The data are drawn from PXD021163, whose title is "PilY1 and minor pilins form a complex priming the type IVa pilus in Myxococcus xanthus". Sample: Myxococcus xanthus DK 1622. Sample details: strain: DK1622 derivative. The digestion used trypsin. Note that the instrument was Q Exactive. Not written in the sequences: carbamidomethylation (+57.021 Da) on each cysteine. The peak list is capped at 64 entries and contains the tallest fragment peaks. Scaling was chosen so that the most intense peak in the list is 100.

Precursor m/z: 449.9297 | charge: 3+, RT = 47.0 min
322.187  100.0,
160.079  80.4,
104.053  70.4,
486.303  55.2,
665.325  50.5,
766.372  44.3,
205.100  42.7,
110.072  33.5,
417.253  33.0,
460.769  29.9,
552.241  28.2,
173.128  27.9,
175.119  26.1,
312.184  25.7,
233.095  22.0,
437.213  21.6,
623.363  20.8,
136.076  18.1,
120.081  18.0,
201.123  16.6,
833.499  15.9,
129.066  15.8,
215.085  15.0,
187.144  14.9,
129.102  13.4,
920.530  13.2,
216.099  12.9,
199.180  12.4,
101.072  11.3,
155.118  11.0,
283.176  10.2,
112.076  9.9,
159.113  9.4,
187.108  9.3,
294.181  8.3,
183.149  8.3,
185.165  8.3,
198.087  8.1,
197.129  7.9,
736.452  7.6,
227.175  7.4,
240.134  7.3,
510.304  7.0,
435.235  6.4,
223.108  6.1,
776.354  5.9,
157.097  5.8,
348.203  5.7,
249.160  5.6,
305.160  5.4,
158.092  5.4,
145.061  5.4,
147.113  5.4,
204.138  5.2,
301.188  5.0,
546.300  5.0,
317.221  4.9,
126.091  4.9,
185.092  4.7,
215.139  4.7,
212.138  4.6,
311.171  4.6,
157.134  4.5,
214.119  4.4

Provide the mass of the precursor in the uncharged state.
1346.767 Da, calculated as (m/z − 1.00728) × 3.

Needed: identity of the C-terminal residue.
Arginine (R)

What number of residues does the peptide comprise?
13 residues in total.

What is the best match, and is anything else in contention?
AGSLVSPLHPTLR
Conf.: firm

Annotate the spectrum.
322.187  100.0 unknown,
160.079  80.4 unknown,
104.053  70.4 unknown,
486.303  55.2 y4,
665.325  50.5 unknown,
766.372  44.3 unknown,
205.100  42.7 unknown,
110.072  33.5 H immonium,
417.253  33.0 y7++,
460.769  29.9 y8++,
552.241  28.2 unknown,
173.128  27.9 unknown,
175.119  26.1 y1,
312.184  25.7 y5++,
233.095  22.0 unknown,
437.213  21.6 unknown,
623.363  20.8 y5,
136.076  18.1 unknown,
120.081  18.0 unknown,
201.123  16.6 unknown,
833.499  15.9 y7,
129.066  15.8 b2,
215.085  15.0 unknown,
187.144  14.9 unknown,
129.102  13.4 unknown,
920.530  13.2 y8,
216.099  12.9 b3,
199.180  12.4 unknown,
101.072  11.3 a2,
155.118  11.0 unknown,
283.176  10.2 unknown,
112.076  9.9 unknown,
159.113  9.4 unknown,
187.108  9.3 unknown,
294.181  8.3 unknown,
183.149  8.3 unknown,
185.165  8.3 unknown,
198.087  8.1 b3-H2O,
197.129  7.9 unknown,
736.452  7.6 y6,
227.175  7.4 unknown,
240.134  7.3 unknown,
510.304  7.0 y9++,
435.235  6.4 internal SPLH,
223.108  6.1 unknown,
776.354  5.9 unknown,
157.097  5.8 unknown,
348.203  5.7 internal PLH,
249.160  5.6 unknown,
305.160  5.4 unknown,
158.092  5.4 y1-NH3,
145.061  5.4 unknown,
147.113  5.4 unknown,
204.138  5.2 unknown,
301.188  5.0 unknown,
546.300  5.0 internal PLHPT,
317.221  4.9 unknown,
126.091  4.9 unknown,
185.092  4.7 unknown,
215.139  4.7 unknown,
212.138  4.6 unknown,
311.171  4.6 b4-H2O,
157.134  4.5 unknown,
214.119  4.4 unknown